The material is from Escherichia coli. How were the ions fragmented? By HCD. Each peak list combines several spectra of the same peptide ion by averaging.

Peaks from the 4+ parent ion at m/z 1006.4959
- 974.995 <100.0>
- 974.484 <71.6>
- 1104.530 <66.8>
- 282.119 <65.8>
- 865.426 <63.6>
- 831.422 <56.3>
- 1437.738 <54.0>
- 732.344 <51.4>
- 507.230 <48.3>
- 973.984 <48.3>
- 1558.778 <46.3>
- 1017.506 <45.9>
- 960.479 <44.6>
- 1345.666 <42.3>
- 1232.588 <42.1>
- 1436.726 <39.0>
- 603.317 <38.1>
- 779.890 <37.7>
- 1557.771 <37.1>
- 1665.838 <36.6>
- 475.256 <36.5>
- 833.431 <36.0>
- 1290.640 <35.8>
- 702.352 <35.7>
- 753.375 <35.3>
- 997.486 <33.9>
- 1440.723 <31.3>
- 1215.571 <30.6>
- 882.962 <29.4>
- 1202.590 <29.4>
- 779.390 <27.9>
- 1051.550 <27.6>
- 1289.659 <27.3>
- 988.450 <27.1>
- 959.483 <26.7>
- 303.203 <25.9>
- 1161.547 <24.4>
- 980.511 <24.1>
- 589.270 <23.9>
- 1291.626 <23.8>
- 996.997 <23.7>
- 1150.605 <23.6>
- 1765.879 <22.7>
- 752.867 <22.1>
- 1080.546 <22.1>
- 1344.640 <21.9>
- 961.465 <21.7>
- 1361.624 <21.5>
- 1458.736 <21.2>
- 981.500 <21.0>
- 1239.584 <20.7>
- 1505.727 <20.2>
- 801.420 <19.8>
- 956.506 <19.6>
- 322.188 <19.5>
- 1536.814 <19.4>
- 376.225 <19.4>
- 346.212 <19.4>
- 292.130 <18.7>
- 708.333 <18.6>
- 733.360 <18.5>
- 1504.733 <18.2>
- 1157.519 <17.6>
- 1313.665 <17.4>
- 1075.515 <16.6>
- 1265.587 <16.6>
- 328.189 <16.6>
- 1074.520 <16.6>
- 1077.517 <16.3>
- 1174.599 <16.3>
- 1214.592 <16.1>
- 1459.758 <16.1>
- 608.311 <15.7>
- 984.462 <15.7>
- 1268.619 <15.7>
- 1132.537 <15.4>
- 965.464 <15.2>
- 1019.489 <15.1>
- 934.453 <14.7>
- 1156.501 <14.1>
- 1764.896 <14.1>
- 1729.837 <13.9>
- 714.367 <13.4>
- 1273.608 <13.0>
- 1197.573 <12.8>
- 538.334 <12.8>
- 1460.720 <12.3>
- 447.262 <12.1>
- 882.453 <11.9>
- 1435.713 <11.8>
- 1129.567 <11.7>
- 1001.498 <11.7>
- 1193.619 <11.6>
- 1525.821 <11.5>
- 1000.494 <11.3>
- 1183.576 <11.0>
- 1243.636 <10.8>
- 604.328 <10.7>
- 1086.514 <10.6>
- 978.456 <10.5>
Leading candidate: VIYPAGQKQEQLAVTN(deam)NDENSTYLIQSWVENADGVK - 0.30; alternatively VIYPAGQKQEQLAVTNN(deam)DENSTYLIQSWVENADGVK - 0.30; alternatively VIYPAGQKQEQLAVTNNDEN(deam)STYLIQSWVENADGVK - 0.30
Localization is not certain.
Fragment assignments (best match): y3 at 303.203, y6 at 603.317, y7 at 732.344, y8 at 831.422, y9 at 1017.506, y10 at 1104.530, y11 at 1232.588, y12 at 1345.666, y13 at 1458.736, b3 at 376.225, b14 at 1525.821, y7-18 at 714.367, y9-17 at 1000.494, y10-18 at 1086.514, y11-18 at 1214.592, y11-17 at 1215.571, y13-18 at 1440.723, y19-18^2 at 1075.515, y20-18^2 at 1132.537, y6 isotope at 604.328, y7 isotope at 733.360, y9-17 isotope at 1001.498, y13 isotope at 1459.758